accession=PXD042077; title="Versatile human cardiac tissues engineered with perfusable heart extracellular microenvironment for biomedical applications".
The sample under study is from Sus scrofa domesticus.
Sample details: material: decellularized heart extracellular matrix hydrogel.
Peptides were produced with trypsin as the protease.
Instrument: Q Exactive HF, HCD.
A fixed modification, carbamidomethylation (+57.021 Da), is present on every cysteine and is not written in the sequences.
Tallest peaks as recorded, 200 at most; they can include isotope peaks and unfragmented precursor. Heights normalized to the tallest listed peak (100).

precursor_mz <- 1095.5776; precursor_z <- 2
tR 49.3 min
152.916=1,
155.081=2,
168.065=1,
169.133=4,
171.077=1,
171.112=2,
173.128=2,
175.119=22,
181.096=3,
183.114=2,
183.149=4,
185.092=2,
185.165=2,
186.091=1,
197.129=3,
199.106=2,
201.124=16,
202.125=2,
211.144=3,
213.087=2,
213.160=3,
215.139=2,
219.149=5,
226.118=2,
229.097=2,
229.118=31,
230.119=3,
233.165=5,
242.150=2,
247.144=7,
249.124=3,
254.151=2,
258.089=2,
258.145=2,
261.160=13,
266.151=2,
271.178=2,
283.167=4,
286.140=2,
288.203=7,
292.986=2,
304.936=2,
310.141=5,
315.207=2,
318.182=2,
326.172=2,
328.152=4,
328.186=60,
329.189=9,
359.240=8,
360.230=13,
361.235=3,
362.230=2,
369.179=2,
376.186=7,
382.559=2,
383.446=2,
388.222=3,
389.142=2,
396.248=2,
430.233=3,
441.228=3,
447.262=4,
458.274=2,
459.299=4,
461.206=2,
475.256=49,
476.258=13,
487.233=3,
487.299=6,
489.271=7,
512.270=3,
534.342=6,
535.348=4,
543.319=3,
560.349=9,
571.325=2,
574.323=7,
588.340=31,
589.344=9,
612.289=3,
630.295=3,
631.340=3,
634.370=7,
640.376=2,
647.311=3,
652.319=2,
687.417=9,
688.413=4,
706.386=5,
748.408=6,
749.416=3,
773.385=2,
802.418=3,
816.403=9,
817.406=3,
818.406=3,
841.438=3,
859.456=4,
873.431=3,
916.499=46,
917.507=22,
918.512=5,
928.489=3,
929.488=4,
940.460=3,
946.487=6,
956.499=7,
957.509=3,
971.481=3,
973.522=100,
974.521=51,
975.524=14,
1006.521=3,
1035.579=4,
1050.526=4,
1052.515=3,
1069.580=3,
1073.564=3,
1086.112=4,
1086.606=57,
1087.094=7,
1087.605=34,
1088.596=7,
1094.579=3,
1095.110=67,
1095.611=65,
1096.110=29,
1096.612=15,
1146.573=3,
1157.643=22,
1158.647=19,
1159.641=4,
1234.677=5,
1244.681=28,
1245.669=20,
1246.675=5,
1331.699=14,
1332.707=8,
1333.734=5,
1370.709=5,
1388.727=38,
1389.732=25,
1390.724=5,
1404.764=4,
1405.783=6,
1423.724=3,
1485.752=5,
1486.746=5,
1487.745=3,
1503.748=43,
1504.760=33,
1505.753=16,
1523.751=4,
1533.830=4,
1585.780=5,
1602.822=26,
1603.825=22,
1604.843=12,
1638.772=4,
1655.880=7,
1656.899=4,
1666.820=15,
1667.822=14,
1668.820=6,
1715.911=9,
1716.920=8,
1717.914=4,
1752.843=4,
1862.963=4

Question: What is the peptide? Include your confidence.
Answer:
- DIVFLVDGSSALGPANFQAIR (prob. 0.99)

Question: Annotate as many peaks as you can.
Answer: 175.119 y1 +R, 288.203 y2 +I, 359.240 y3 +A, 487.299 y4 +Q, 634.370 y5 +F, 748.408 y6 +N, 916.499 y8 +PA, 973.522 y9 +G, 1086.606 y10 +L, 1157.643 y11 +A, 1244.681 y12 +S, 1331.699 y13 +S, 1388.727 y14 +G, 1503.748 y15 +D, 1602.822 y16 +V, 1715.911 y17 +L, 1862.963 y18 +F, 229.118 b2 +DI, 328.186 b3 +V, 475.256 b4 +F, 588.340 b5 +L, 859.456 b8 +VDG, 946.487 b9 +S, 271.178 y2-NH3, 802.418 y7-NH3, 956.499 y9-NH3, 1069.580 y10-NH3, 1370.709 y14-H2O, 1485.752 y15-H2O, 841.438 b8-H2O, 201.124 a2, 447.262 a4, 155.081 internal GP, 171.112 internal LG, 185.165 internal IV-CO, 213.160 internal IV, 219.149 internal VF-CO, 226.118 internal GPA, 233.165 internal FL-CO, 242.150 internal ALG, 247.144 internal VF, 261.160 internal FL, 360.230 internal IVF, 459.299 internal VFLV, 202.125 a2 13C, 230.119 b2 13C, 329.189 b3 13C, 361.235 internal IVF 13C, 476.258 b4 13C, 589.344 b5 13C, 749.416 y6 13C, 917.507 y8 13C, 918.512 y8 13C2, 957.509 y9-NH3 13C, 974.521 y9 13C, 975.524 y9 13C2, 1087.605 y10 13C, 1158.647 y11 13C, 1159.641 y11 13C2, 1332.707 y13 13C, 1389.732 y14 13C, 1390.724 y14 13C2, 1486.746 y15-H2O 13C, 1487.745 y15-H2O 13C2, 1504.760 y15 13C, 1505.753 y15 13C2, 1603.825 y16 13C, 1716.920 y17 13C, 1717.914 y17 13C2

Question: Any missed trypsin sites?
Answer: None were missed.